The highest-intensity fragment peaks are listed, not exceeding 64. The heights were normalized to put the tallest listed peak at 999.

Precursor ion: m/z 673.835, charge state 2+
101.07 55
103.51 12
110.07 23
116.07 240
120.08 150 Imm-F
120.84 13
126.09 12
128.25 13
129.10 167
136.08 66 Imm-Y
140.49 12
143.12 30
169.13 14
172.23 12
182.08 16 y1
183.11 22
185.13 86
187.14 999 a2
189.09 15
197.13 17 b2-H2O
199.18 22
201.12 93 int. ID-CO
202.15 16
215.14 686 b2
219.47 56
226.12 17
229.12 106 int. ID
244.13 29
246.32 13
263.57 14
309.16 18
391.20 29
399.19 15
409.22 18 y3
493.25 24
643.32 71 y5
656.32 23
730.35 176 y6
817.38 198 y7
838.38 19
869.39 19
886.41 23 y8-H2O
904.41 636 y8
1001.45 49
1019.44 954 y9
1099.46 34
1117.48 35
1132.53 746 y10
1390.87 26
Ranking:
  TLIDSSSSFRAY | 0.99
Modifications: none; Share of listed intensity explained: 81%; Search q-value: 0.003; Taxon: Homo sapiens; Neutral mass: 1345.655 Da

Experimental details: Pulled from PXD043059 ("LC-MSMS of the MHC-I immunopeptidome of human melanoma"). The sample derives from Homo sapiens. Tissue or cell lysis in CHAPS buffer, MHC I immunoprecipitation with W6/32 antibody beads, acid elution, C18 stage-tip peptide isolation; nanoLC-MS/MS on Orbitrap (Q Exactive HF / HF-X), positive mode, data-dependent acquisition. Recorded for this sample: extract: MHC class I immunoprecipitated peptides. Digestion protocol: none (no protease).